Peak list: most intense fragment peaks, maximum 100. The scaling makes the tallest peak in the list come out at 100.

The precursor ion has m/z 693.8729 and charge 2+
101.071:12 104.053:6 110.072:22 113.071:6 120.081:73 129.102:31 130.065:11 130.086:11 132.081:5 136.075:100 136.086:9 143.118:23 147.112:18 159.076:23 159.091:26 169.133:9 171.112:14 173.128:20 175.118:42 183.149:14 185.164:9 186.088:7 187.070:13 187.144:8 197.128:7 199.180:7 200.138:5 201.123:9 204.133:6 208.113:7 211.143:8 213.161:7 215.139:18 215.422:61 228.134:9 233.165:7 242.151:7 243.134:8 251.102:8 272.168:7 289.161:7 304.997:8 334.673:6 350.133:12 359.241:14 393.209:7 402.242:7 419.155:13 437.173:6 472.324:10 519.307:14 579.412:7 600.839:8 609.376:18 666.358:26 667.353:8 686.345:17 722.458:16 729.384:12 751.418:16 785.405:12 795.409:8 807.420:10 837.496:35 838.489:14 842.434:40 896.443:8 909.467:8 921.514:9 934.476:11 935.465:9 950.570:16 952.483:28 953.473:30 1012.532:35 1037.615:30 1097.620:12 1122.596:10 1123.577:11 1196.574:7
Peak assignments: 175.118 y1, 359.241 y3, 472.324 y4, 609.376 y5, 722.458 y6, 837.496 y7, 950.570 y8, 1037.615 y9, 519.307 y9++, 600.839 y10++, 187.070 b2, 350.133 b3, 437.173 b4, 419.155 b4-H2O, 159.076 a2, 110.072 Imm-H, 136.075 Imm-Y
Possible identities:
1. DAYSIDLHLALR (very high, 99%)
PTMs: none; Elemental formula: C62H99N17O19; Calculated monoisotopic mass: 1385.7303 Da; Precursor mass error: +0.7 ppm; Matched intensity: 31%; Cleavages seen: 9 of 11; Measured neutral mass: 1385.731 Da; Stretches of unproven order: D1-A2, A10-L11

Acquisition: The digestion used trypsin. The measurements used Q Exactive HF-X as the mass spectrometer and HCD for fragmentation.